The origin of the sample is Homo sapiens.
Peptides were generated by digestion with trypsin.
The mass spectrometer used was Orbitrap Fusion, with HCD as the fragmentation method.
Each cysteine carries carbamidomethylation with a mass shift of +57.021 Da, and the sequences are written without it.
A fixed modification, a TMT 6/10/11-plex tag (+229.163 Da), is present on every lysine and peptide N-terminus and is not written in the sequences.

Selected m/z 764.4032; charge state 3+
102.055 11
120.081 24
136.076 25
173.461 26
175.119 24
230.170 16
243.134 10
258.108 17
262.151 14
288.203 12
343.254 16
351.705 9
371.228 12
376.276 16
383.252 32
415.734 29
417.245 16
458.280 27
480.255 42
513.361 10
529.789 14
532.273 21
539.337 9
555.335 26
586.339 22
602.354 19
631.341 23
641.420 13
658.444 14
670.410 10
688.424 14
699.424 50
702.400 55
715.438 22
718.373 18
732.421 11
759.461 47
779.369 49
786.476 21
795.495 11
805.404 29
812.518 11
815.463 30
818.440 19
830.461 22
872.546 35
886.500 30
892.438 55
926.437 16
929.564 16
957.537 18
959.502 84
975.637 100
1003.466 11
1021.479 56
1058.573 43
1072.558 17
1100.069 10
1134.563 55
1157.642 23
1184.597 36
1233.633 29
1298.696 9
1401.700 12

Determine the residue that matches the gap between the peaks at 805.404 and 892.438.
The residue mass of serine (S) is 87.032, which matches the gap of 87.034.

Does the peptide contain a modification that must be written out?
No.

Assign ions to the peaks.
175.119 → y1 +R
288.203 → y2 +L
417.245 → y3 +E
532.273 → y4 +D
631.341 → y5 +V
718.373 → y6 +S
805.404 → y7 +S
892.438 → y8 +S
1021.479 → y9 +E
1134.563 → y10 +L
1233.633 → y11 +V
343.254 → b1 +L
458.280 → b2 +D
555.335 → b3 +P
702.400 → b4 +F
830.461 → b5 +Q
959.502 → b6 +E
1058.573 → b7 +V
1157.642 → b8 +V
1003.466 → y9-H2O
243.134 → LE internal
258.108 → QE internal
102.055 → E immonium
120.081 → F immonium
230.170 → intact tag

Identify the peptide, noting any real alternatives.
LDPFQEVVLESSSVDELR - 0.99